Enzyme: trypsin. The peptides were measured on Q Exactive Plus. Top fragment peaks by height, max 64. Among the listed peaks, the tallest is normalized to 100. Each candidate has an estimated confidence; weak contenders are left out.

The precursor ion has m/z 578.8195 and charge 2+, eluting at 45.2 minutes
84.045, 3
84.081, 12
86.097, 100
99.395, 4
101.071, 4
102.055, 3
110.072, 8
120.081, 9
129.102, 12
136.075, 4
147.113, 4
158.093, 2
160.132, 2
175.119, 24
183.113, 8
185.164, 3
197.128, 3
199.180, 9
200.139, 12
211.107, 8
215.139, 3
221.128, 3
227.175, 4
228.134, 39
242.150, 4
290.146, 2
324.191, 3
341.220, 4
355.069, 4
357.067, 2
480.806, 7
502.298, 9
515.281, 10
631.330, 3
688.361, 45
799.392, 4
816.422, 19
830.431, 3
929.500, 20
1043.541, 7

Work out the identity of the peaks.
- E-H2O immonium, 84.045
- L/I immonium, 86.097
- Q immonium, 101.071
- E immonium, 102.055
- y1-NH3+, 158.093
- y1+, 175.119
- a2+, 200.139
- b2-NH3+, 211.107
- b2+, 228.134
- int LQ, 242.150
- y2+, 290.146
- b3-NH3+, 324.191
- b3+, 341.220
- y4+, 502.298
- y6+, 688.361
- y7-NH3+, 799.392
- y7+, 816.422
- y8+, 929.500
- y9+, 1043.541

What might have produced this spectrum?
* INLQGELVDR, firm

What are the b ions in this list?
b2 and b3.

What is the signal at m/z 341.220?
That peak, m/z 341.220, is b3+: the first 3 residues (INL), charge 1+.